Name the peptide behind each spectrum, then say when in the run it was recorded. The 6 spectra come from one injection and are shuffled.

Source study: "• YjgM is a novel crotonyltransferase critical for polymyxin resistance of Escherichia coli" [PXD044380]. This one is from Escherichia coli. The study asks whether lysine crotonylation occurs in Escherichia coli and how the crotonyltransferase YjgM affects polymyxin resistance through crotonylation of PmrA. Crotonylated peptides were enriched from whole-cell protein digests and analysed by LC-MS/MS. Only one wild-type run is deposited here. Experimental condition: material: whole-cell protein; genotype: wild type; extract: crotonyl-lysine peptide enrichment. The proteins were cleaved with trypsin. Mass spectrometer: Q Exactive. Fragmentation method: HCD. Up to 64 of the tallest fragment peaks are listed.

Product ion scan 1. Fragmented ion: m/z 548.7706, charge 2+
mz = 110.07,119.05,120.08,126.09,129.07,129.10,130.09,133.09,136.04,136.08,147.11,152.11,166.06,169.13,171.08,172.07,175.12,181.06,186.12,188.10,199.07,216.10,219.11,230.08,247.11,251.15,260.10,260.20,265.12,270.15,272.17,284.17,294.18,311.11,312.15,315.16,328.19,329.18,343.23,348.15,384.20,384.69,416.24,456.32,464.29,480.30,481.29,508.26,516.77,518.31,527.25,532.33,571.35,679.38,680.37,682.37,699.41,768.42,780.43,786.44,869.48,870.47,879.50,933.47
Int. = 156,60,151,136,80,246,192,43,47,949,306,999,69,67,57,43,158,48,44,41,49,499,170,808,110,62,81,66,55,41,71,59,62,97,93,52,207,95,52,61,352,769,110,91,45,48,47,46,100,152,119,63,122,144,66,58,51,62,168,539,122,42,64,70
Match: YM[+15.9949]SQDK[+68.0262]IK
Probability correct: 99%
Annotated peaks:
- 147.11: y1
- 260.20: y2
- 456.32: y3
- 571.35: y4
- 699.41: y5
- 786.44: y6
- 933.47: y7
- 311.11: b2
- 129.10: y1-18
- 130.09: y1-17
- 682.37: y5-17
- 768.42: y6-18
- 869.48: y7-64
- 247.11: b2-64
- 516.77: p-64^2
- 527.25: internal-SQDK[+68.0262]
- 136.08: imm Y
RT (min): 6.7

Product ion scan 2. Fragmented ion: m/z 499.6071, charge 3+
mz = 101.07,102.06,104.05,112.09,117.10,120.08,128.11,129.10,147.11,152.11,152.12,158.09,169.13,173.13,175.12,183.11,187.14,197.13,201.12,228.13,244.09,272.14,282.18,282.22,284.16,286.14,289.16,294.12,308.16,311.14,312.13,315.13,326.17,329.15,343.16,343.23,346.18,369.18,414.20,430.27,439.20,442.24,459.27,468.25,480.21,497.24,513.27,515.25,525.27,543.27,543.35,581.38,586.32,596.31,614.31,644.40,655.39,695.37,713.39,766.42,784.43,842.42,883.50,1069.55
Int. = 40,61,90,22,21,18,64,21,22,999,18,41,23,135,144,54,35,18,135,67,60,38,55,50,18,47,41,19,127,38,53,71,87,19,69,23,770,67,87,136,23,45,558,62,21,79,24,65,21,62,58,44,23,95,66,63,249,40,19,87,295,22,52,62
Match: VTVQDAVEK[+68.0262]IGNR
Probability correct: 99%
Annotated peaks:
- 175.12: y1
- 289.16: y2
- 346.18: y3
- 459.27: y4
- 655.39: y5
- 784.43: y6
- 883.50: y7
- 201.12: b2
- 543.27: b5
- 614.31: b6
- 713.39: b7
- 842.42: b8
- 158.09: y1-17
- 272.14: y2-17
- 329.15: y3-17
- 442.24: y4-17
- 766.42: y6-18
- 183.11: b2-18
- 282.18: b3-18
- 525.27: b5-18
- 596.31: b6-18
- 695.37: b7-18
- 173.13: a2
- 586.32: a6
- 228.13: internal-VQ
- 244.09: internal-QD
- 286.14: internal-DAV
- 308.16: internal-EK[+68.0262]-18
- 315.13: internal-QDA
- 326.17: internal-EK[+68.0262]
- 343.16: internal-VQD
- 414.20: internal-VQDA
- 101.07: imm Q
- 102.06: imm E
- 112.09: imm R-17
RT (min): 30.1

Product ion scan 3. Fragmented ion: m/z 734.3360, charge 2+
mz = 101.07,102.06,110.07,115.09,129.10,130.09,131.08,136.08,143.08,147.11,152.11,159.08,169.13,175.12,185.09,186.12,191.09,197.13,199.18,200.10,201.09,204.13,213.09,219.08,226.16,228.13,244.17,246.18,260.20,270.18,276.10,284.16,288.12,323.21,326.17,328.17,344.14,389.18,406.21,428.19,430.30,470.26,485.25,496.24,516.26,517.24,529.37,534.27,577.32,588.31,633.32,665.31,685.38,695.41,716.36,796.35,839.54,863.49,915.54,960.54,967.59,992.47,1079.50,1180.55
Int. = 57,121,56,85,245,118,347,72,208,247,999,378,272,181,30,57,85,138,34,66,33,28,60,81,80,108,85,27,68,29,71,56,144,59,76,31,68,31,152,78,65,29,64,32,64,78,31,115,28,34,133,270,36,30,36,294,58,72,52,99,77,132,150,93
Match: SAETSK[+68.0262]MMQC[+57.0215]VK
Probability correct: 99%
Annotated peaks:
- 147.11: y1
- 246.18: y2
- 406.21: y3
- 534.27: y4
- 665.31: y5
- 796.35: y6
- 992.47: y7
- 1079.50: y8
- 1180.55: y9
- 159.08: b2
- 288.12: b3
- 129.10: y1-18
- 130.09: y1-17
- 516.26: y4-18
- 517.24: y4-17
- 131.08: a2
- 101.07: imm Q
- 102.06: imm E
RT (min): 14.0

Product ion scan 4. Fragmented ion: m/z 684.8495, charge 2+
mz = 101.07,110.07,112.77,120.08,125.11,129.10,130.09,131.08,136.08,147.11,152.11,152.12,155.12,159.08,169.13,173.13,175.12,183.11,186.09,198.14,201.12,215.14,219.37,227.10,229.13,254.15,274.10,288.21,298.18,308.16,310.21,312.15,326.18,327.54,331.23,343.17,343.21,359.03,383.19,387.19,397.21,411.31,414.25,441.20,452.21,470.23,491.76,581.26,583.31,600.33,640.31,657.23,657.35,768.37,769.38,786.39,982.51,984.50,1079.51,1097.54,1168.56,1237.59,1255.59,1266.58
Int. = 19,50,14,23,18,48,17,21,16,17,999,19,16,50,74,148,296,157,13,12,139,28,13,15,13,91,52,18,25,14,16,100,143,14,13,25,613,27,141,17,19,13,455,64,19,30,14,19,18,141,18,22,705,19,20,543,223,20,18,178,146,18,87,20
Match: LSADK[+68.0262]EGWAPAR
Probability correct: 99%
Annotated peaks:
- 175.12: y1
- 343.21: y3
- 414.25: y4
- 600.33: y5
- 657.35: y6
- 786.39: y7
- 982.51: y8
- 491.76: y8^2
- 1097.54: y9
- 201.12: b2
- 387.19: b4
- 583.31: b5
- 769.38: b7
- 229.13: y2-17
- 768.37: y7-18
- 1237.59: y11-18
- 183.11: b2-18
- 254.15: b3-18
- 173.13: a2
- 131.08: internal-SA-28
- 159.08: internal-SA
- 274.10: internal-SAD
- 312.15: internal-DK[+68.0262]
- 383.19: internal-ADK[+68.0262]
- 441.20: internal-DK[+68.0262]E
- 470.23: internal-SADK[+68.0262]
RT (min): 19.9

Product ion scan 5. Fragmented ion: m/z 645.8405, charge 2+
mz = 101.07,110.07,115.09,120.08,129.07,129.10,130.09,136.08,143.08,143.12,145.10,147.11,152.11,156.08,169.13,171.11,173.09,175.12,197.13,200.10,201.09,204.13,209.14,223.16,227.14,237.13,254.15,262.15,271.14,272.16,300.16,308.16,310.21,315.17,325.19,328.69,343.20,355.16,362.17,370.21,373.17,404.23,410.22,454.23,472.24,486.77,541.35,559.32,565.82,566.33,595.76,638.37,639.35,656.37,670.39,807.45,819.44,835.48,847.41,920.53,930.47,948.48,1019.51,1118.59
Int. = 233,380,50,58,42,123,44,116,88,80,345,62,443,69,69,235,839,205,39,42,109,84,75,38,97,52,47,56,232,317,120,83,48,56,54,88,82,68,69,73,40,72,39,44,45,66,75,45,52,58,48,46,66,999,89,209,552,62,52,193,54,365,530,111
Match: TAVAEYPTK[+68.0262]SR
Probability correct: 99%
Annotated peaks:
- 175.12: y1
- 262.15: y2
- 559.32: y4
- 656.37: y5
- 328.69: y5^2
- 819.44: y6
- 410.22: y6^2
- 948.48: y7
- 1019.51: y8
- 1118.59: y9
- 173.09: b2
- 272.16: b3
- 343.20: b4
- 472.24: b5
- 638.37: y5-18
- 639.35: y5-17
- 930.47: y7-18
- 254.15: b3-18
- 325.19: b4-18
- 454.23: b5-18
- 145.10: a2
- 143.12: internal-AV-28
- 171.11: internal-AV
- 201.09: internal-AE
- 300.16: internal-VAE
- 362.17: internal-YPT
- 136.08: imm Y
RT (min): 10.1

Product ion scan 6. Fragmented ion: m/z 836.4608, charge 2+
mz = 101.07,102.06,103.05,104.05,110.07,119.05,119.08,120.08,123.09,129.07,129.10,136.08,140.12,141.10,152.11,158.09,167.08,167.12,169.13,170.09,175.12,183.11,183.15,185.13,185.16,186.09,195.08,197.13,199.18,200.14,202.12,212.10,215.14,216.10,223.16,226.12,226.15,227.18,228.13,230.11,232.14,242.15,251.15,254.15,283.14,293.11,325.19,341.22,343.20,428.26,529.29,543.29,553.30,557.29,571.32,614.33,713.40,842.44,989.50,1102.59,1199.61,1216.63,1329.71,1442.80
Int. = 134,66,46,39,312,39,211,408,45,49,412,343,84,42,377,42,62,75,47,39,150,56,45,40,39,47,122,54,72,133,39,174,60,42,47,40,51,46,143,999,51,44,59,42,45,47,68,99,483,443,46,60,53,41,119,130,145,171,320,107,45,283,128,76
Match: TQLINLFEVADGK[+68.0262]R
Probability correct: 99%
Annotated peaks:
- 175.12: y1
- 428.26: y3
- 543.29: y4
- 614.33: y5
- 713.40: y6
- 842.44: y7
- 989.50: y8
- 1102.59: y9
- 1216.63: y10
- 1329.71: y11
- 1442.80: y12
- 230.11: b2
- 343.20: b3
- 158.09: y1-17
- 1199.61: y10-17
- 212.10: b2-18
- 325.19: b3-18
- 553.30: b5-17
- 202.12: a2
- 199.18: internal-LI-28
- 200.14: internal-IN-28
- 226.15: internal-GK[+68.0262]-28
- 227.18: internal-LI
- 228.13: internal-IN
- 242.15: internal-QL
- 254.15: internal-GK[+68.0262]
- 341.22: internal-LIN
- 101.07: imm Q
- 102.06: imm E
- 120.08: imm F
RT (min): 46.7